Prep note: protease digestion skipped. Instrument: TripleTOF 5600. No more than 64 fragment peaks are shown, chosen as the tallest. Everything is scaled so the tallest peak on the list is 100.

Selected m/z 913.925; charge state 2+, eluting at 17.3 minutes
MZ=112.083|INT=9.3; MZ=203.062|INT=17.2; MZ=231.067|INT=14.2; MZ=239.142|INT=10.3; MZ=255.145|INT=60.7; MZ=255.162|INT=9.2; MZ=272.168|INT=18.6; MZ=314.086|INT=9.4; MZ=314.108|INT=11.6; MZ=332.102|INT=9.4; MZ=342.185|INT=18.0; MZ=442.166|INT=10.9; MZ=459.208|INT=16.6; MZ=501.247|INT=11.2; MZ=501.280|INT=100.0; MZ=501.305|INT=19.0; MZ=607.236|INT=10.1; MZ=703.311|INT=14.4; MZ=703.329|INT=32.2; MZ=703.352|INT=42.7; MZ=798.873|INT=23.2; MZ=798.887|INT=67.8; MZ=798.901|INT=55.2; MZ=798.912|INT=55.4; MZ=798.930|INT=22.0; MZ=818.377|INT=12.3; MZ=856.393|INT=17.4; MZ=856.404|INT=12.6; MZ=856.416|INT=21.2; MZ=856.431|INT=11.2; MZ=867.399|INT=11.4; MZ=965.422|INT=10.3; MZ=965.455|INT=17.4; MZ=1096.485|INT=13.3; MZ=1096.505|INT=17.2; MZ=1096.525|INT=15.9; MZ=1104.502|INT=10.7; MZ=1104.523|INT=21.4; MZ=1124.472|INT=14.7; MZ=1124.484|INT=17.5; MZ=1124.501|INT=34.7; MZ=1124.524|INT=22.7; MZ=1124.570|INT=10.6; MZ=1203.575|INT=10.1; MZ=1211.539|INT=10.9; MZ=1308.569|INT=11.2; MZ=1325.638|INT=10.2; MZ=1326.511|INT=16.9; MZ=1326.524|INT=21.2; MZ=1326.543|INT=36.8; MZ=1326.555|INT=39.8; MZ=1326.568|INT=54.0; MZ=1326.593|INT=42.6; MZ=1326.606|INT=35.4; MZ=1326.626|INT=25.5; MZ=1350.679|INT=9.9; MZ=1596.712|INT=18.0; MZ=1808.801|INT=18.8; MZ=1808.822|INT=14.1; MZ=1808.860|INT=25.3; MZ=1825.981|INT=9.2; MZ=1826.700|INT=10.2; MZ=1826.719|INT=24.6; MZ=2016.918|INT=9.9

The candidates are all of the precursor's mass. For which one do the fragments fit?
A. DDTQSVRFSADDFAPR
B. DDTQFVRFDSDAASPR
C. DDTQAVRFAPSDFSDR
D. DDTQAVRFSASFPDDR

B, peptide DDTQFVRFDSDAASPR.

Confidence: 0.99
Identified fragments: 501.280 y5; 798.887 y14++; 255.145 y2-NH3; 1326.555 b11; 1124.501 b9; 703.329 y7; 272.168 y2; 342.185 y3-NH3; 203.062 a2; 1096.505 a9; 231.067 b2; 856.404 y15++; 818.377 y8; 314.108 b3-H2O; 1308.569 b11-H2O; 442.166 b4-H2O; 1211.539 b10; 1104.502 y10-NH3; 965.422 y9; 1203.575 y11-NH3; 607.236 b5; 1350.679 y12-NH3; 332.102 b3